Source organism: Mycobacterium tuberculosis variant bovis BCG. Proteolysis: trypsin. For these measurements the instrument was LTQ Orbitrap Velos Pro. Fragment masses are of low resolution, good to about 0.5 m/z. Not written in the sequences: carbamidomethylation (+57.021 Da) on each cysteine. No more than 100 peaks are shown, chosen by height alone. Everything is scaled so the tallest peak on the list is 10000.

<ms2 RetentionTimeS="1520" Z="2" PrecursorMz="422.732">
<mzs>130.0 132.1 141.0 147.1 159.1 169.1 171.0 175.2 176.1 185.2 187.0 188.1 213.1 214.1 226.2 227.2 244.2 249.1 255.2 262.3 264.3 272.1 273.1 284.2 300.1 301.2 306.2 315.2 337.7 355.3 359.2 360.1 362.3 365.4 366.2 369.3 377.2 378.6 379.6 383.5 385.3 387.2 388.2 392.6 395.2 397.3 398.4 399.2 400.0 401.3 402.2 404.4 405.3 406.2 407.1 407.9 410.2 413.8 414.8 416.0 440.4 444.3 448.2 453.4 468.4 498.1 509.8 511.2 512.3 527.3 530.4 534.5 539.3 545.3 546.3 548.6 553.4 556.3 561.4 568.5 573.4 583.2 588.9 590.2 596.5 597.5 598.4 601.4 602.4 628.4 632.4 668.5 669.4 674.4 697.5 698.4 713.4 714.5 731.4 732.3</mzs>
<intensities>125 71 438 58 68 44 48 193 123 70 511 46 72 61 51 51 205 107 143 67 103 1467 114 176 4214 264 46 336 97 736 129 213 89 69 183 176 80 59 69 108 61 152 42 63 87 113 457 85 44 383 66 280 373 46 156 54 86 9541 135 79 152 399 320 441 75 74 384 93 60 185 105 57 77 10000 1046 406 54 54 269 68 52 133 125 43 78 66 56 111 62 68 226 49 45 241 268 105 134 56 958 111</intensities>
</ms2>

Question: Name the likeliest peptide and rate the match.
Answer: LWTEAPK
Reliability: 0.99

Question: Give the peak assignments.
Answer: {"244.2": "y_2", "315.2": "y_3", "444.3": "y_4", "545.3": "y_5", "731.4": "y_6", "300.1": "b_2", "401.3": "b_3", "272.1": "a_2", "413.8": "precursor-H2O^2", "402.2": "b_3 13C", "546.3": "y_5 13C", "732.3": "y_6 13C"}

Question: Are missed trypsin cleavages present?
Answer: Missed sites: 0.

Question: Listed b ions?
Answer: b2 and b3.